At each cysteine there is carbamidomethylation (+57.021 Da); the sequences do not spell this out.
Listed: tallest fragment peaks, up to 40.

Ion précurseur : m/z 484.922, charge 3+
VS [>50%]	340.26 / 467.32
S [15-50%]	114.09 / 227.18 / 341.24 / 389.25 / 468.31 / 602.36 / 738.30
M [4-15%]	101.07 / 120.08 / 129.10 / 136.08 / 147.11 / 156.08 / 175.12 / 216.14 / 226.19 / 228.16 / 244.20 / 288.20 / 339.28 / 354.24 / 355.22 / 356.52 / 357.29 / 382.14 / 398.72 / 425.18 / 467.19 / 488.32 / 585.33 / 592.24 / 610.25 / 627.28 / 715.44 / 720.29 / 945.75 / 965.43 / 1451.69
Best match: EHDIDQLNVTLR [confident]
Calculated mass: 1451.7369 Da | Share of listed intensity explained: 25% | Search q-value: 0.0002 | Protein: RNA polymerase II-associated protein 1 (PAF1, P38351) | Position in protein: 325-336 | Protein's organism: Saccharomyces cerevisiae | Neutral mass: 1451.744 Da | Stretches of unproven order: E1-D3, I4-D5
Annotation: 101.07 (imm. Q); 175.12 (y1); 288.20 (y2); 382.14 (b3); 389.25 (y3); 488.32 (y4); 585.33 (y5-NH3); 592.24 (b5-H2O); 602.36 (y5); 610.25 (b5); 715.44 (y6); 720.29 (b6-H2O); 738.30 (b6); 965.43 (b8)

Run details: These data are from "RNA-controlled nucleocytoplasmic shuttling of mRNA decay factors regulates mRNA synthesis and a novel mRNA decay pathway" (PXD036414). The sample material stems from Saccharomyces cerevisiae. enzyme=trypsin. Which instrument and fragmentation? Q Exactive and HCD.